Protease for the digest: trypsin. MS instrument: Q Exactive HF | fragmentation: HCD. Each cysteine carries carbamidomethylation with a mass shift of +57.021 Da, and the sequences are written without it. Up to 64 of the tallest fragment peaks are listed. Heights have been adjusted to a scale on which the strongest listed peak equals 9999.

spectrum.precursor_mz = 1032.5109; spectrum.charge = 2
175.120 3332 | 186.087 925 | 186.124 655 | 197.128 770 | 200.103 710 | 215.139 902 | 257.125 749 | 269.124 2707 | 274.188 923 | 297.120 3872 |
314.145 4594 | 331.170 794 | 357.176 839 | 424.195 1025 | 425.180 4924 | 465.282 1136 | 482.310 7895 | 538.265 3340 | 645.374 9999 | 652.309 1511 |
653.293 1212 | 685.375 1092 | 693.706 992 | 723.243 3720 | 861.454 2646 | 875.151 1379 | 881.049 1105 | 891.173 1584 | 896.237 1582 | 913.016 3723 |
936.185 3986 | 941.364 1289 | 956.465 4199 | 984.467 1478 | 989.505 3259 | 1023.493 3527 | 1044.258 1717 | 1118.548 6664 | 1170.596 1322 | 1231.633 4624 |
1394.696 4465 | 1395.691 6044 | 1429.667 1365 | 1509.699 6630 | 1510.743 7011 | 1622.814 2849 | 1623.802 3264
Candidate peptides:
1. QGGAQIDYLEQTDYPPLR, firm
Elemental formula: C91H138N24O31 | Monoisotopic mass: 2062.9960 Da | Precursor mass error: +5.5 ppm | Matched intensity: 60% | Precursor neutral mass: 2063.007 Da | Residues whose order the peaks leave open: Q1-G2, G3-A4, I6-D7, T12-D13, P15-L17
Assignments: 645.374 -> y5, 482.310 -> y4, 1118.548 -> y9, 1395.691 -> y11+i, 425.180 -> b5-NH3, 1231.633 -> y10, 314.145 -> b4, 1394.696 -> y11, 297.120 -> b4-NH3, 1023.493 -> parent-H2O^2, 538.265 -> b6-NH3, 175.120 -> y1, 989.505 -> y8, 1622.814 -> y13, 861.454 -> y7, 652.309 -> b7-H2O, 653.293 -> b7-NH3, 465.282 -> y4-NH3, 424.195 -> b5-H2O, 186.087 -> b2, 357.176 -> QID internal, 257.125 -> GAQ internal, 200.103 -> AQ internal